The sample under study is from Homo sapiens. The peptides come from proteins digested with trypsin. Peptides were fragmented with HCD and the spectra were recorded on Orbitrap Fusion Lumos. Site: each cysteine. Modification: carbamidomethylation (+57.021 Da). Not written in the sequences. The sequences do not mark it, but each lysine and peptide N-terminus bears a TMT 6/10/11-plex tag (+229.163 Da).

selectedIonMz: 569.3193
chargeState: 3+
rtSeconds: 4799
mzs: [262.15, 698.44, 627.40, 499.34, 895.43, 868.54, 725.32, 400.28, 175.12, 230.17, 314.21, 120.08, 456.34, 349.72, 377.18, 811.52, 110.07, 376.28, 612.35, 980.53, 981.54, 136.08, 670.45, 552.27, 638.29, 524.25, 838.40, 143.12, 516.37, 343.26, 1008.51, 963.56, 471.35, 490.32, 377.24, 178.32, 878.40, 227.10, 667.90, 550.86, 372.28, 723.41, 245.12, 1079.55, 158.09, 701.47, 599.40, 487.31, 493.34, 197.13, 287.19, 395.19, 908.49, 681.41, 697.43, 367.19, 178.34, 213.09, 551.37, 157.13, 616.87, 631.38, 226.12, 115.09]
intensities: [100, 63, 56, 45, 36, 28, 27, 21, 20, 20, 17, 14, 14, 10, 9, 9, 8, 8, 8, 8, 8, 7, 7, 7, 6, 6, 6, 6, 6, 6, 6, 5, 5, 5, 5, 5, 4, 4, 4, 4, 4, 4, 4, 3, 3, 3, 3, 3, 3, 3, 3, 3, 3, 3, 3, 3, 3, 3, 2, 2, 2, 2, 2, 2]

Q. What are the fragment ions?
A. 175.12 (y1+) | 262.15 (y2+) | 377.18 (y3+) | 524.25 (y4+) | 638.29 (y5+) | 725.32 (y6+) | 838.40 (y7+) | 895.43 (y8+) | 1008.51 (y9+) | 1079.55 (y10+) | 287.19 (b1+) | 400.28 (b2+) | 499.34 (b3+) | 627.40 (b4+) | 698.44 (b5+) | 811.52 (b6+) | 868.54 (b7+) | 158.09 (y1-NH3+) | 245.12 (y2-NH3+) | 878.40 (y8-NH3+) | 681.41 (b5-NH3+) | 372.28 (a2+) | 471.35 (a3+) | 670.45 (a5+) | 120.08 (Imm-F) | 230.17 (whole tag)

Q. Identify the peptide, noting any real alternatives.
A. GLVQALGLSNFN[+0.9840]SR
Estimated confidence: 0.99

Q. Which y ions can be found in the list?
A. y1, y2, y3, y4, y5, y6, y7, y8, y9 and y10.